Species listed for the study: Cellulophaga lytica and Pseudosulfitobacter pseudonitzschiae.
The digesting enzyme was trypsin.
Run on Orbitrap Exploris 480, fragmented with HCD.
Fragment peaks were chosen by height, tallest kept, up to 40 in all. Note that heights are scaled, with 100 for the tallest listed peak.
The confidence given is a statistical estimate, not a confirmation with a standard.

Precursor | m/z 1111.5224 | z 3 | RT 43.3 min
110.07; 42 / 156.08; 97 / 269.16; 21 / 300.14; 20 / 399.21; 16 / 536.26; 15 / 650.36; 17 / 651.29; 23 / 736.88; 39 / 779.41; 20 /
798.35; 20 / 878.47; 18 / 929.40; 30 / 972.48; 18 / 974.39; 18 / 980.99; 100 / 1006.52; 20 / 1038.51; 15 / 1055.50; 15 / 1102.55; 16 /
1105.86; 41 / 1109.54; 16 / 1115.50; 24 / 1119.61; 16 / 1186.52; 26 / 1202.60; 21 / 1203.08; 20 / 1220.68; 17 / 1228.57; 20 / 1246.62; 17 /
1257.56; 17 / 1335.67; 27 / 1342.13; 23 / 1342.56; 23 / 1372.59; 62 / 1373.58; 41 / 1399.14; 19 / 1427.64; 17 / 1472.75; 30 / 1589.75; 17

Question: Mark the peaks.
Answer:
- y1 +H, 156.08
- y2 +L, 269.16
- y6, 650.36
- y7 +E, 779.41
- y8 +V, 878.47
- y9 +Q, 1006.52
- y10 +L, 1119.61
- y11 +T, 1220.68
- y12 +D, 1335.67
- y13 +H, 1472.75
- y13++, 736.88
- y17++, 980.99
- y18++ +D, 1038.51
- y20++ +AA, 1109.54
- y21++ +W, 1202.60
- b3 +APM, 300.14
- b4 +V, 399.21
- b5 +H, 536.26
- b6 +D, 651.29
- b7 +F, 798.35
- b8 +M, 929.40
- b9 +W, 1115.50
- b10 +A, 1186.52
- b11 +A, 1257.56
- b12 +D, 1372.59
- b23++, 1342.13
- b24++ +N, 1399.14
- b25++ +G, 1427.64
- y17-NH3++, 972.48
- precursor-NH3+++, 1105.86
- imm. H, 110.07

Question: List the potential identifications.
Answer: APMVHDFMWAADPDYIHDTLQVENGPLLH, 0.99